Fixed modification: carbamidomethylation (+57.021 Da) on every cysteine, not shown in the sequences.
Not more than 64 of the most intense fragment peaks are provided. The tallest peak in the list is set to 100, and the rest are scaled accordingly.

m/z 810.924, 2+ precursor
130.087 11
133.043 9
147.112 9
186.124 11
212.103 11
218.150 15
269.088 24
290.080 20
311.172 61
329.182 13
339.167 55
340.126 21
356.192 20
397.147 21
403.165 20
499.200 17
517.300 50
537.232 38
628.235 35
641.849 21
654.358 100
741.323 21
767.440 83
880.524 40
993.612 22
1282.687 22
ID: [-17.0265]-QGAVCELLIHGLEAK (confident)
Modifications: cyclisation to pyroglutamate on the N-terminus; Monoisotopic mass: 1619.8341 Da; Share of listed intensity explained: 83%; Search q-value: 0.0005; Protein: Obscurin (Obscn, A2AAJ9); Location: 5065-5079; Organism: Mus musculus; Residues the ladder does not order: Q1-V4, G11-E13
Peak annotations: 147.112: y1; 218.150: y2; 517.300: y5; 654.358: y6; 767.440: y7; 880.524: y8; 993.612: y9; 1282.687: y11; 641.849: y11++; 339.167: b4; 499.200: b5; 628.235: b6; 741.323: b7; 130.087: y1-NH3; 329.182: y3-H2O; 212.103: a3; 311.172: a4; 290.080: internal-CE; 403.165: internal-CEL; 133.043: imm. C(cam)

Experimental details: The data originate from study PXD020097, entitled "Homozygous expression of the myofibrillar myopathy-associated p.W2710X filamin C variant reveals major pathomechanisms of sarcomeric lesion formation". Species sampled: Mus musculus. Conditions of this sample: material: soleus muscle fiber sarcoplasm, laser-microdissected; extract: tryptic digest. The enzyme used for digestion was trypsin. Measured on Q Exactive.